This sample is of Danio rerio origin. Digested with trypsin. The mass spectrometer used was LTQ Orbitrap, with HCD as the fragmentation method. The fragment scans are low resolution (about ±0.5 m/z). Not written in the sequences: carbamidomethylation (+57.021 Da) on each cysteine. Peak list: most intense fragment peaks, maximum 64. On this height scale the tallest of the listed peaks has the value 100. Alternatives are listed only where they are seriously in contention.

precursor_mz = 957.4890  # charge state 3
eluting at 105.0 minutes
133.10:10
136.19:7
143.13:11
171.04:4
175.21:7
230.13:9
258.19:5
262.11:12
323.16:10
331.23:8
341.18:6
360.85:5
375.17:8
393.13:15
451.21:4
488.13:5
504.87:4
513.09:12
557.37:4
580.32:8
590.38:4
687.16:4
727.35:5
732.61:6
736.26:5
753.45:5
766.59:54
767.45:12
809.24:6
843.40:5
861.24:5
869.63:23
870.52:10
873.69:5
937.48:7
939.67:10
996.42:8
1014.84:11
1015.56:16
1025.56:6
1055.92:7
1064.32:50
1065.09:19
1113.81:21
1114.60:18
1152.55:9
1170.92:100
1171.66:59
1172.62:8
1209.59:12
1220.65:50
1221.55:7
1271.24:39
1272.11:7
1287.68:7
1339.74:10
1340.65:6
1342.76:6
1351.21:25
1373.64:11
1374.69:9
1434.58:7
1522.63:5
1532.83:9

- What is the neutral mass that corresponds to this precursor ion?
  First m/z − 1.00728, then × 3: 2869.445 Da.

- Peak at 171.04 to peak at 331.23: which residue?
  Difference 160.19, in line with cysteine (C) with carbamidomethylation (residue mass 160.03).

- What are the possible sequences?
  GICTVNVVDRPQPPEGPVIFDEIYR
Confidence in the match: firm, 99%

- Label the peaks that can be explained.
  m/z 136.19: Y immonium
m/z 143.13: a2
m/z 171.04: b2
m/z 175.21: y1
m/z 323.16: b6 2+
m/z 331.23: b3
m/z 451.21: y3
m/z 580.32: y4
m/z 727.35: b7-NH3
m/z 766.59: y13 2+
m/z 843.40: b8
m/z 937.48: y7-H2O
m/z 1014.84: y17 2+ or b19 2+
m/z 1064.32: y18 2+
m/z 1113.81: y19 2+
m/z 1170.92: y20 2+
m/z 1339.74: b12
m/z 1340.65: b12 isotope
m/z 1434.58: y12

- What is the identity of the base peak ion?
  The annotation at m/z 1170.92 is y20 2+, which stands for the last 20 residues (NVVDRPQPPEGPVIFDEIYR), charge 2+.

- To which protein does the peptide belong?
  Titin isoform X1 (ttn.2, A0AC58GHF7), residues 15599 to 15623.